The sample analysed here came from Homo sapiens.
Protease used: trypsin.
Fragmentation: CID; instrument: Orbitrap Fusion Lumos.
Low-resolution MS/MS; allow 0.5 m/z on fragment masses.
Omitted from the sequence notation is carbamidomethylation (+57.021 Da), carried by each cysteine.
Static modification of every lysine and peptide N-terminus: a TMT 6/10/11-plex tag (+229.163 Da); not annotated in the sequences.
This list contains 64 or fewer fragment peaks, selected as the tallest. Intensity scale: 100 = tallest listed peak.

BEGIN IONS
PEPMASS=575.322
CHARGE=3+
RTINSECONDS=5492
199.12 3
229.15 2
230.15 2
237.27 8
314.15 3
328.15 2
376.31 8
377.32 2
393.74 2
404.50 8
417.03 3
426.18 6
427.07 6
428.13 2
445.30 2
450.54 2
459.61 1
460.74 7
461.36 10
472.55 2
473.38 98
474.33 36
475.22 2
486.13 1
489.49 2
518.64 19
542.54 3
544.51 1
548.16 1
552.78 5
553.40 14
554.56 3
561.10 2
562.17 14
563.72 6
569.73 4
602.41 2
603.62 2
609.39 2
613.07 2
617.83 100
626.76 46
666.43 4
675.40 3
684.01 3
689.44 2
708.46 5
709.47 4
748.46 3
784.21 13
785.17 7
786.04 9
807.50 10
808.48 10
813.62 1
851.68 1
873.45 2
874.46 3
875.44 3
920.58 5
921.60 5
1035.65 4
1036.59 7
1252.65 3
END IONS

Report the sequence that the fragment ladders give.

Precursor m/z 575.322 at 3+ works out to 1722.944 Da neutral mass.

y-ion ladder, read starting at the C-terminus, from H2O plus a proton (19.018):
y1 376.31: +357.29 = K(+229.16)
y2 473.38: +97.07 = P
y3 602.41: +129.03 = E
y4 689.44: +87.03 = S
Between the last y ion and the whole peptide (MH+): 1034.51 = an unassigned stretch

From the N-terminus, the b series, with one proton (1.007) as its origin:
b 609.39: +608.38 = an unassigned stretch
b 708.46: +99.07 = V
b 807.50: +99.04 = V
b 920.58: +113.08 = L/I
b 1035.65: +115.07 = D

What the steps support is (608.38 Da)VVLDSEPK; they leave the rest open. Mass does not tell L from I, so L stands for either.

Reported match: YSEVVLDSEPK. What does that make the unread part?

(tmt)-YSE accounts for the 608.38 gap (calc. 608.301).
Peptide mass: 1722.945 Da (calculated).

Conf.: firm, 99%
Explained peaks:
473.38,y2
626.76,b9^2
474.33,y2 isotope
518.64,b7^2
562.17,b8^2
807.50,b5
404.50,b5^2
237.27,y2^2
376.31,y1
460.74,b6^2
708.46,b4
920.58,b6
1035.65,b7
609.39,b3
602.41,y3
377.32,y1 isotope
689.44,y4